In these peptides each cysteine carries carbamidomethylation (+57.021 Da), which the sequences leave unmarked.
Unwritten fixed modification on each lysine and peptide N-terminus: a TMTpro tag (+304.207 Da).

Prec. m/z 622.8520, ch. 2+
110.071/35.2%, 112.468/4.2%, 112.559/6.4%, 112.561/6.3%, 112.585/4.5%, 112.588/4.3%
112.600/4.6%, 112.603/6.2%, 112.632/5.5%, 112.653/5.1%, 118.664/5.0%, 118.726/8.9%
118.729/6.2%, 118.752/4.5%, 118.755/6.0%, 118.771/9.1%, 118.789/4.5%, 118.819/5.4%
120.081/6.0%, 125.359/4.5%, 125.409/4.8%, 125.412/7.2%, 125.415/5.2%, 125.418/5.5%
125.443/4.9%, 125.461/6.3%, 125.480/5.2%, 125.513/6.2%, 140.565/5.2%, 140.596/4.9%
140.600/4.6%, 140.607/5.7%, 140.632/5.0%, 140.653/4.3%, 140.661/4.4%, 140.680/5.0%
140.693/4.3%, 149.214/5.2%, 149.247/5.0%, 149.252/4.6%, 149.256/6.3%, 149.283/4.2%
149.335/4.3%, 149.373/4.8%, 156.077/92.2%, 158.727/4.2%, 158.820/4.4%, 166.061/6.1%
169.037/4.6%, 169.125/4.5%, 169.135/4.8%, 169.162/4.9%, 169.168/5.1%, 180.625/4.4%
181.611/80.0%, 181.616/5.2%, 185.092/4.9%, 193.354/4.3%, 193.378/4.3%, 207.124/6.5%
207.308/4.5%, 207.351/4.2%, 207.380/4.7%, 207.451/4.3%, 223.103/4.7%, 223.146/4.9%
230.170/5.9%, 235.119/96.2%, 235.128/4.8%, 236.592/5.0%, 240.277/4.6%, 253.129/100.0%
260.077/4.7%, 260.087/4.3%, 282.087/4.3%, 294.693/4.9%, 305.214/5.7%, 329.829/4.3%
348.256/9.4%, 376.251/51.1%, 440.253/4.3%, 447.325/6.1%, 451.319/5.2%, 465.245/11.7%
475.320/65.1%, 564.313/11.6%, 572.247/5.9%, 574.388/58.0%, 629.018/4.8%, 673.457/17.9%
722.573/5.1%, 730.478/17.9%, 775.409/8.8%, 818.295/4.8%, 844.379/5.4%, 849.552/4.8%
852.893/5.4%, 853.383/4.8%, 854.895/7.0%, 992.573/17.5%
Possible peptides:
1. AVVVGFDPH: 0.99
Modifications: only the fixed ones
Error: +0.7 ppm
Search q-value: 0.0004
Protein match: Glycerol-3-phosphate phosphatase (PGP, A6NDG6)
Protein positions: 167-175
Taxon: Homo sapiens
Peptide ends: one end was not made by the enzyme
Stretches of unproven order: F6-D7
Annotation:
ion	m/z
y2	253.13
y2-H2O	235.12
y1	156.08
b2	475.32
b3	574.39
b1	376.25
immonium H	110.07
b5	730.48
b4	673.46
b7	992.57
a1	348.26
a2	447.33
immonium F	120.08
y5	572.25
cleaved tag	305.21

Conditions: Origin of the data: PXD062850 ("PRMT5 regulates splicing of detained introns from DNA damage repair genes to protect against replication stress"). Organism(s): Homo sapiens. The sample: material: Merkel cell carcinoma cells. Enzyme: trypsin. Fragmentation was carried out by HCD, with Orbitrap Eclipse as the instrument.